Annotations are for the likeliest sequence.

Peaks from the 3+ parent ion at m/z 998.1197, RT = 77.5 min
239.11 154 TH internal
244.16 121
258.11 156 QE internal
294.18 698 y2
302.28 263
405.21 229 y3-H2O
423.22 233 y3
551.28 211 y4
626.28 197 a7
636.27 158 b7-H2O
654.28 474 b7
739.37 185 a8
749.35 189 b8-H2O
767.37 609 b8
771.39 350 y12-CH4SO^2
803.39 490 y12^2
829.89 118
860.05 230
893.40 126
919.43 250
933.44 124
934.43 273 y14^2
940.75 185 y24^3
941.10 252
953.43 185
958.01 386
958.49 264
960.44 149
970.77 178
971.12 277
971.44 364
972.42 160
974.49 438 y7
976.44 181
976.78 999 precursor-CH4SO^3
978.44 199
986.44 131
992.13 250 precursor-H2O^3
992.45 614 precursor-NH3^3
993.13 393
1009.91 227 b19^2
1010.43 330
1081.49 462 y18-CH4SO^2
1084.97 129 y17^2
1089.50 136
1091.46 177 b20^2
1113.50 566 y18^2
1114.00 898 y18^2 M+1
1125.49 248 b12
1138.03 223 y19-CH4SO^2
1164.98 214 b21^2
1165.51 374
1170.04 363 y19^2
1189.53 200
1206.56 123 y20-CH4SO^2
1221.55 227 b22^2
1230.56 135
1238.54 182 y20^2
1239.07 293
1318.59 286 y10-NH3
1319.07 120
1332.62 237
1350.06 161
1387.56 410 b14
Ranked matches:
- ATAGDTHLGGEDFDNRM[Oxidation]VDYFLQEFK (confidence 0.90)
Formula: C131H190N34O45S | Calculated monoisotopic mass: 2991.3345 Da | Backbone bonds with an ion: 13 of 25 | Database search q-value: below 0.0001 | From protein: Molecular chaperones HSP70/HSC70, HSP70 superfamily (HSP, D8LI58) | Position in protein: 271-296 | Residues the ladder does not order: A1-T2, A3-T6, G10-D12, F13-D14, N15-D19, F25-K26

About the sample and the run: Derived from Ectocarpus siliculosus. Sample conditions: strain: Ec32; material: histones from isolated nuclei; extract: acid-extracted histones, SDS-PAGE gel band, protease digest. Digestion of the proteins employed trypsin. Fragmentation: HCD; instrument: Q Exactive HF-X.